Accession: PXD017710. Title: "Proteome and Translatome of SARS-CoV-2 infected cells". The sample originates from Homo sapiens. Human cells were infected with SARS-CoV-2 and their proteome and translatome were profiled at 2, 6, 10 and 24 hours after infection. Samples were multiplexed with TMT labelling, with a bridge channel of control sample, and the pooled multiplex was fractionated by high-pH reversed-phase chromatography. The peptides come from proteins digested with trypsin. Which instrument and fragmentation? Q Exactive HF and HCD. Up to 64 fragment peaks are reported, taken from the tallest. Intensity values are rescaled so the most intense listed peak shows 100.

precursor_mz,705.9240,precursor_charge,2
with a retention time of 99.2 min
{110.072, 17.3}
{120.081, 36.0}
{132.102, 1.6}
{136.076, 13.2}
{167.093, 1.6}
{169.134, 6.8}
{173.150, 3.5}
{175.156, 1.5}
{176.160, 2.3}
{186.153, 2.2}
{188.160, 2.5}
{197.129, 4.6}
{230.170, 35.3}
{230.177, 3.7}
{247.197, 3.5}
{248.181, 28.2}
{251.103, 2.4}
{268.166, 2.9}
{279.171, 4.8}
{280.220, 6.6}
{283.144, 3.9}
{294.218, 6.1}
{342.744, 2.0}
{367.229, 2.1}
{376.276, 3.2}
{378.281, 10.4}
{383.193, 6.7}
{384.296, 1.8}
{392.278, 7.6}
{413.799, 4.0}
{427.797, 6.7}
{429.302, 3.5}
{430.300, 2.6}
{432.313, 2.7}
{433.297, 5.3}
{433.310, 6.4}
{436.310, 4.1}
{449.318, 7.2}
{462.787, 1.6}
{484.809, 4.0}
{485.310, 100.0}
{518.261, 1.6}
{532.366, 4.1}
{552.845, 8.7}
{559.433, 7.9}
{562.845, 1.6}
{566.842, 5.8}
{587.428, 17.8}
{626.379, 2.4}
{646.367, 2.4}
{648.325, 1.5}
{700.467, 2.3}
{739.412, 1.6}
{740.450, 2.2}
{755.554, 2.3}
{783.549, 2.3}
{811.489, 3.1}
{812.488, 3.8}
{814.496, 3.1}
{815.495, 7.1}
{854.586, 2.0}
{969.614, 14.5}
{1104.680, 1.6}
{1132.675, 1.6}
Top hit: (tmt)-K(tmt)PVADYFL 98%
Calculated mass: 1409.8324 Da
Explained intensity: 58%
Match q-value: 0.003
Protein: Serine/threonine-protein phosphatase 4 catalytic subunit (PPP4C, P60510)
Position in protein: 300-307
Organism: Homo sapiens
Observed mass: 1409.833 Da
Order not shown by the fragments: P2-V3
Peak labels: 120.081 (F immonium); 132.102 (y1); 136.076 (Y immonium); 169.134 (PV-CO internal); 197.129 (PV internal); 230.170 (tag ion); 268.166 (PVA internal); 279.171 (y2); 383.193 (PVAD internal); 427.797 (b4²⁺); 485.310 (b5²⁺); 559.433 (a1); 566.842 (b6²⁺); 587.428 (b1); 755.554 (a3); 783.549 (b3); 854.586 (b4); 969.614 (b5); 1104.680 (a6); 1132.675 (b6)